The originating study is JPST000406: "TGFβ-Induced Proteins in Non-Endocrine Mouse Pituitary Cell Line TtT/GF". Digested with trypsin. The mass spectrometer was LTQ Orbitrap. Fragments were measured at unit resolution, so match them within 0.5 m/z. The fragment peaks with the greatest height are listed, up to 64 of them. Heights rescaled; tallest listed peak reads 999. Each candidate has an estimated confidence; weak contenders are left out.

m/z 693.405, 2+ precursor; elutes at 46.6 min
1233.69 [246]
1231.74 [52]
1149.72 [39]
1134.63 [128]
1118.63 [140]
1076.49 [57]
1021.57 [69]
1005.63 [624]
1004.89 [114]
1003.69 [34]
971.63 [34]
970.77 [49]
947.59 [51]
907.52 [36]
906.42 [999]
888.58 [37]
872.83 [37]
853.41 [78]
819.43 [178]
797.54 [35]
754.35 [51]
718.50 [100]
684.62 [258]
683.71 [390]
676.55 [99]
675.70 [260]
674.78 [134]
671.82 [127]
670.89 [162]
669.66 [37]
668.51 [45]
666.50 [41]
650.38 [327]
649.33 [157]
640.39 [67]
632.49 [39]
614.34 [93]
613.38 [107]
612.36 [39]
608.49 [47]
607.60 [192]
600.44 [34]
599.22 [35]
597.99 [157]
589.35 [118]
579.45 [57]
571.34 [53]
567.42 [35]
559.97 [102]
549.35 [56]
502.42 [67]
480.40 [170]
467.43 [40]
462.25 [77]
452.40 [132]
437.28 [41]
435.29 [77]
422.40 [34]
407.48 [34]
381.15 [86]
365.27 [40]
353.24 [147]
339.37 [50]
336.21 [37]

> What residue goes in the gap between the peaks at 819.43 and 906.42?
The spacing comes out at 86.99. That corresponds to serine (S), residue mass 87.03.

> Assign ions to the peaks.
y3 (365.27), y4 (502.42), y5 (589.35), y6 (718.50), y7 (819.43), y8 (906.42), y9 (1005.63), y10 (1118.63), y10++ (559.97), y11 (1231.74), b4 (381.15), b5 (480.40), b6 (567.42), b7 (668.51), b8 (797.54), b10 (1021.57), b11 (1134.63), b12 (1233.69), y5-H2O (571.34), y8-H2O (888.58), y11-H2O++ (607.60), b5-H2O (462.25), b6-H2O (549.35), b7-H2O (650.38), a4 (353.24), a5 (452.40), a7 (640.39), y8 isotope (907.52)

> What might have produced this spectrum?
GPLLVSTESHLVK[Label:13C(6)] (99%)

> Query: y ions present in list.
y3, y4, y5, y6, y7, y8, y9, y10 and y11.

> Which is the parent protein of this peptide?
Ribosomal RNA-processing protein 7 homolog A (Rrp7a, Q9D1C9), residues 137 to 149.

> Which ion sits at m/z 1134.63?
The ion b11 accounts for m/z 1134.63: the first 11 residues (GPLLVSTESHL), charge 1+.

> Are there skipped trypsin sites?
Zero.